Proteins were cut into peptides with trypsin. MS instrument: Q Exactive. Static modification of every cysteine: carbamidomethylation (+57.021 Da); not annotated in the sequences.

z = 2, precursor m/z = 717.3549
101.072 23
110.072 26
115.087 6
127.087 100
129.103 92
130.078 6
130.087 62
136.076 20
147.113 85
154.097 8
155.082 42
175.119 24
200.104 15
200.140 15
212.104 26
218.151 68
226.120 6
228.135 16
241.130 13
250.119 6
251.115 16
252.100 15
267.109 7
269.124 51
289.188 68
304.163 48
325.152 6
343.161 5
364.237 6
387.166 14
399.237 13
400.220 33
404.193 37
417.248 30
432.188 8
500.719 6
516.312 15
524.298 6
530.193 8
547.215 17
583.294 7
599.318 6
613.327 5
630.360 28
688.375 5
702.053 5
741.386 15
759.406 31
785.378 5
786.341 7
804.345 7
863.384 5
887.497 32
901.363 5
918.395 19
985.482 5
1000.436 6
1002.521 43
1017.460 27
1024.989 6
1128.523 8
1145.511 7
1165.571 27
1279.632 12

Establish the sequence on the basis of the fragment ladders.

The precursor, m/z 717.3549 with charge state 2+, has neutral mass 1432.695 Da.

y ions, from the C-terminus, starting at water plus a proton (19.018):
y1 147.113: +128.095 = K
y2 218.151: +71.038 = A
y3 289.188: +71.037 = A
y4 417.248: +128.060 = Q
y5 516.312: +99.064 = V
y6 630.360: +114.048 = N
y7 759.406: +129.046 = E
y8 887.497: +128.091 = K
y9 1002.521: +115.024 = D
y10 1165.571: +163.050 = Y
y11 1279.632: +114.061 = N
Remaining mass between the last y ion and MH+: 154.07 = a gap that fits G + P (order open)

Stepping through the b ions from the N-terminus, beginning from a proton (1.007):
b2 155.082: +154.075 = a gap that fits G + P (order open)
b3 269.124: +114.042 = N
b4 432.188: +163.064 = Y
b5 547.215: +115.027 = D
b7 804.345: +257.130 = a gap that fits A + W, or E + K, or R + T (order open)
b8 918.395: +114.050 = N
b9 1017.460: +99.065 = V
b10 1145.511: +128.051 = Q
Remainder from the last b ion to MH+ minus water: 270.18 = an unassigned stretch

These steps get as far as [gap 154.075]NYDKENVQAAK, leaving the gaps open.

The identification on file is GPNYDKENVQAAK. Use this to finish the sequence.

Gap 154.075 -> GP (154.074)
The whole peptide comes to 1432.695 Da, against 1432.695 measured.

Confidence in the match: high, 99%
Annotated peaks:
101.072  imm. Q
127.087  a2
129.103  y1-H2O
130.087  y1-NH3
136.076  imm. Y
147.113  y1
155.082  b2
200.104  int(QA)
200.140  y2-H2O
212.104  int(PN)
218.151  y2
228.135  int(VQ)
241.130  a3
251.115  b3-H2O
252.100  b3-NH3
269.124  b3
289.188  y3
325.152  int(ENV-H2O)
343.161  int(ENV)
399.237  y4-H2O
400.220  y4-NH3
404.193  a4
417.248  y4
432.188  b4
500.719  b9-NH3++
516.312  y5
530.193  b5-NH3
547.215  b5
583.294  y10++
613.327  y6-NH3
630.360  y6
741.386  y7-H2O
759.406  y7
786.341  b7-H2O
804.345  b7
887.497  y8
901.363  b8-NH3
918.395  b8
985.482  y9-NH3
1000.436  b9-NH3
1002.521  y9
1017.460  b9
1145.511  b10
1165.571  y10
1279.632  y11